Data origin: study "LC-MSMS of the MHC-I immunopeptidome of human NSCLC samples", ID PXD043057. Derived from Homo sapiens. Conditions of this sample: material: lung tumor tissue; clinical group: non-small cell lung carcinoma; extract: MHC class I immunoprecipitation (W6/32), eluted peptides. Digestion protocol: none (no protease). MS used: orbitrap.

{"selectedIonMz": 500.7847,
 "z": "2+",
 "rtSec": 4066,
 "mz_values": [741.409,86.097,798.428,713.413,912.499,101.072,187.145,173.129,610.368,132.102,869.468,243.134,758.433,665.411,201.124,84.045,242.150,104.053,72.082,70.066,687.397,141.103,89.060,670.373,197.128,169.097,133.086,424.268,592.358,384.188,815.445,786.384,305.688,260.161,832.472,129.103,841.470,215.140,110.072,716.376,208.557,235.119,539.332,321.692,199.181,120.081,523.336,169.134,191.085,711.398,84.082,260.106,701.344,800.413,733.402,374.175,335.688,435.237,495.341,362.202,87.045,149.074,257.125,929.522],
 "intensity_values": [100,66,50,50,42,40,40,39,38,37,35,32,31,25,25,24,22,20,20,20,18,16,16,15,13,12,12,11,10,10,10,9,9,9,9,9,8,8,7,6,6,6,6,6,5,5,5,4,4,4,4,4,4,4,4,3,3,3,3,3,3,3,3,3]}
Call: APVRVSMQL
Probability correct: 99%
Formula: C43H77N13O12S
Share of listed intensity explained: 67%
Organism: Homo sapiens
Residues the ladder does not order: none
Fragment matches: 70.066 P immonium; 72.082 V immonium; 84.045 Q-NH3 immonium; 86.097 L/I immonium; 101.072 Q immonium; 104.053 M immonium; 132.102 y1; 141.103 a2; 169.097 b2; 169.134 internal-PV-CO; 197.128 internal-PV; 242.150 y2-H2O; 243.134 y2-NH3; 260.106 internal-MQ; 260.161 y2; 305.688 b6(2+); 362.202 b7-H2O(2+); 374.175 y3-NH3; 424.268 b4; 435.237 b8(2+); 495.341 a5; 523.336 b5; 539.332 internal-PVRVS; 592.358 b6-H2O; 610.368 b6; 670.373 internal-PVRVSM; 713.413 a7; 716.376 y6-NH3; 733.402 y6; 741.409 b7; 815.445 y7-NH3; 832.472 y7; 841.470 a8; 869.468 b8; 912.499 y8-NH3; 929.522 y8